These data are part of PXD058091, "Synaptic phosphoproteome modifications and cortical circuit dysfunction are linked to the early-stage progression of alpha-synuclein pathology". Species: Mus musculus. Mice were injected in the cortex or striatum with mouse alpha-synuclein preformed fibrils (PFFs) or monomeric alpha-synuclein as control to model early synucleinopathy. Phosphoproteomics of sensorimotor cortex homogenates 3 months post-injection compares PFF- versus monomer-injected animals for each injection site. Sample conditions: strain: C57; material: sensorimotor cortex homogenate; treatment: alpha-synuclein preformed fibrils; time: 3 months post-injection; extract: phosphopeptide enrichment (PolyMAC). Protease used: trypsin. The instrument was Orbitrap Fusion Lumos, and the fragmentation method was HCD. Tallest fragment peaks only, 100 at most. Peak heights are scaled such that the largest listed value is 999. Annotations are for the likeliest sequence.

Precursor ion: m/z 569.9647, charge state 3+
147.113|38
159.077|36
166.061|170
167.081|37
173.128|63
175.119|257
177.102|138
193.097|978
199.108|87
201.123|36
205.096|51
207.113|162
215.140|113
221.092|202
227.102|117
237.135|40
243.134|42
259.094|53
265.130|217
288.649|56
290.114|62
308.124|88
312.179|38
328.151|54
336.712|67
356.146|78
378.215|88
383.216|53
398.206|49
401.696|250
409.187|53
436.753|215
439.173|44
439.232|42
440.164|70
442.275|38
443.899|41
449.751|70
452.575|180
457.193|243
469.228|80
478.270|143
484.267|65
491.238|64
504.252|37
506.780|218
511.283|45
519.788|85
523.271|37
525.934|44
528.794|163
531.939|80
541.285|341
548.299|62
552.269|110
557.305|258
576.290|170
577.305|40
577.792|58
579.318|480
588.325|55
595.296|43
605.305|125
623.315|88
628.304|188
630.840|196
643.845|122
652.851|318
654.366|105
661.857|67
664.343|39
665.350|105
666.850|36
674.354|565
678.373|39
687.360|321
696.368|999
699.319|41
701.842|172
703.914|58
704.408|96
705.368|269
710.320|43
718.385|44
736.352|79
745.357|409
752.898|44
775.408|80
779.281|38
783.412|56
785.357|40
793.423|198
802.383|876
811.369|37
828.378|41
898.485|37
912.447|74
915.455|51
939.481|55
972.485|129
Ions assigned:
166.061  b1
175.119  y1
237.135  a2
265.130  b2
288.649  y4 2+
378.215  b3
401.696  y6 2+
439.232  y3
504.252  b5-H2O
576.290  y4
605.305  b6-H2O
623.315  b6
718.385  b7-H2O
775.408  b8-H2O
785.357  y6-NH3
793.423  b8
802.383  y6
972.485  y8
Proposed peptide: (+27.99)-HVLSGTLGIPEHTYR, probability 85%
Mods: formylation on the N-terminus
Calculated monoisotopic mass: 1706.8740 Da
Precursor mass error: -1.0 ppm
Intensity explained: 21%
Bonds covered: 10 of 14
Protein: Thy-1 membrane glycoprotein (Thy1, P01831)
Location: 62-76